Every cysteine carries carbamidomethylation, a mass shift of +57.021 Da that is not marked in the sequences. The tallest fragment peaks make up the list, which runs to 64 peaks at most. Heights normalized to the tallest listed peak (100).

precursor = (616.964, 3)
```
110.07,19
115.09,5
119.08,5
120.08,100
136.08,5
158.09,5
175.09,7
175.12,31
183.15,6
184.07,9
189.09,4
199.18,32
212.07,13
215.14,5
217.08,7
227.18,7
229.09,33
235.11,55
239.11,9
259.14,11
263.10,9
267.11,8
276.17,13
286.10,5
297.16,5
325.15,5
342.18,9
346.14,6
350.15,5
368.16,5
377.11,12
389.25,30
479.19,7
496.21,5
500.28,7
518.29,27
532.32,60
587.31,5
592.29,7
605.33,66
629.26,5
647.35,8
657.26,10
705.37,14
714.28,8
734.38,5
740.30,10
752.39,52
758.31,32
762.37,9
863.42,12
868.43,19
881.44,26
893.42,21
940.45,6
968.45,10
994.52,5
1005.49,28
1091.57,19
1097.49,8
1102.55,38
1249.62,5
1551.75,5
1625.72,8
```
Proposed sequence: DFQEHTPLEFSEITR (99%)
Modifications: none; Calculated mass: 1847.8690 Da; Source protein: serine--tRNA ligase (SFRICE_001862, A0A2H1WPB6); Residues: 115-129; Measured neutral mass: 1847.870 Da; Residues whose order the peaks leave open: D1-F2, Q3-H5
Fragment ions: 120.08 imm F, 605.33 y5, 235.11 a2, 752.39 y6, 758.31 b6, 175.12 y1, 389.25 y3, 518.29 y4, 881.44 y7, 1091.57 y9, 110.07 imm H, 276.17 y2, 863.42 y7-H2O, 259.14 y2-NH3, 657.26 b5, 740.30 b6-H2O, 968.45 b8, 263.10 b2, 239.11 internal-HT, 267.11 internal-EH, 1097.49 b9, 500.28 y4-H2O, 217.08 internal-SE, 940.45 a8, 350.15 internal-EHT-H2O, 158.09 y1-NH3, 215.14 internal-IT, 368.16 internal-EHT, 587.31 y5-H2O, 734.38 y6-H2O, 994.52 y8, 189.09 internal-SE-CO

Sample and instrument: The study's record names Spodoptera frugiperda and Trichoplusia ni. Sample details: strain: Sf21; material: cells; extract: tryptic peptides, high pH reversed-phase prefractionated; method: MaxQuant Andromeda peak list, HCD FTMS. The digestion used trypsin. Charge deconvolution was applied to those fragments whose charge was readable.